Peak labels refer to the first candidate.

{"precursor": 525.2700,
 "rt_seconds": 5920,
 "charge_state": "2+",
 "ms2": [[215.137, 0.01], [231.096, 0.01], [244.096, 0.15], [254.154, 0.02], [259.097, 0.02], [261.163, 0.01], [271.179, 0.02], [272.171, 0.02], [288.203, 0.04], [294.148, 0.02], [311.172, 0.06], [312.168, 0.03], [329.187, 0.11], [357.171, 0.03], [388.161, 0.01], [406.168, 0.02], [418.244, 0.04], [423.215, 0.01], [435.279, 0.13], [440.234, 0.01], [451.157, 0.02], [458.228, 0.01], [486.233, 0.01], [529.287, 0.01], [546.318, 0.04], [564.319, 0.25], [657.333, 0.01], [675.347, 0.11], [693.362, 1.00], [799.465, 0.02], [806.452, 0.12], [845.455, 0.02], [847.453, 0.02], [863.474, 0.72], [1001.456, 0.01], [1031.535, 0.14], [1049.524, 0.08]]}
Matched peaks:
| m/z | ion |
|---|---|
| 288.203 | y2 +LR |
| 435.279 | y3 +F |
| 564.319 | y4 +E |
| 693.362 | y5 +E |
| 806.452 | y6 +I |
| 863.474 | y7 +G |
| 244.096 | b3 +GEG |
| 486.233 | b5 +IE |
| 271.179 | y2-NH3 |
| 418.244 | y3-NH3 |
| 546.318 | y4-H2O |
| 675.347 | y5-H2O |
| 845.455 | y7-H2O |
| 458.228 | a5 |
| 259.097 | int. EE |
| 261.163 | int. FL |
| 406.168 | int. EEF |
Best match: GEGIEEFLR, probability 99%
Mass error: +6.2 ppm | Cleavages seen: 6 of 8

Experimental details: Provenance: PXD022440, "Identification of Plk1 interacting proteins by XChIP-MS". The sample was taken from Xenopus laevis. Recorded for this sample: material: chromatin immunoprecipitate from sperm nuclei replicated in egg extract; extract: formaldehyde cross-linked chromatin immunoprecipitation, in-gel tryptic digest. Enzyme: trypsin. Measurements were performed with TripleTOF 4600 as the instrument.